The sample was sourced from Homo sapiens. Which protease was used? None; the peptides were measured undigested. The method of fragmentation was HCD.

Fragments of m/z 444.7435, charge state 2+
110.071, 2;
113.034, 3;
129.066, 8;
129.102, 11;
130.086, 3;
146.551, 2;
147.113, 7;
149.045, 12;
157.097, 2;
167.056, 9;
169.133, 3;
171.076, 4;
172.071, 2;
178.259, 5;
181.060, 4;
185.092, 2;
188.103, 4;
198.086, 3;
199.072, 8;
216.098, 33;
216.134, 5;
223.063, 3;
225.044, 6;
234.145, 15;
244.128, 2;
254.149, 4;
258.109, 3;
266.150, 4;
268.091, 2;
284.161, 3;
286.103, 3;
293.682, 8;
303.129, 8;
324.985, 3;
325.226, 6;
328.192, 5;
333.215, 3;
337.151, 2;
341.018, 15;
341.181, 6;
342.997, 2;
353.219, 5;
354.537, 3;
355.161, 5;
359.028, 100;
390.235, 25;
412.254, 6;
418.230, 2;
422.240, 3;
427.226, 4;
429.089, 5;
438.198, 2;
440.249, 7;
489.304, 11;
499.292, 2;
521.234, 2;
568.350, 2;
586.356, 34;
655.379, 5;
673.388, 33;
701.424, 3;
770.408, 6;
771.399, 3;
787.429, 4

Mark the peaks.
y1 +K = 147.11; y2 +S = 234.15; y3 +V = 333.22; y4 +G = 390.24; y5 +V = 489.30; y6 +P = 586.36; y6++ = 293.68; y7 +S = 673.39; y8 +N = 787.43; b2 +TN = 216.10; b3 +S = 303.13; y1-H2O = 129.10; y1-NH3 = 130.09; y2-H2O = 216.13; y6-H2O = 568.35; y7-H2O = 655.38; y7-H2O++ = 328.19; y8-NH3 = 770.41; b2-H2O = 198.09; b2-NH3 = 199.07; b3-NH3 = 286.10; a2 = 188.10; int. VG = 157.10; int. SP = 185.09; int. GVS = 244.13; int. PVG = 254.15; int. SPV-H2O = 266.15; int. SPV = 284.16; int. SPVG = 341.18; int. PVGV = 353.22; int. PVGVS = 440.25

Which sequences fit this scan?
TNSPVGVSK [very high, 99%]

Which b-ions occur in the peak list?
b2 and b3.

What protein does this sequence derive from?
Histone-lysine N-methyltransferase, H3 lysine-36 specific (NSD1, Q96L73), residues 946 to 954.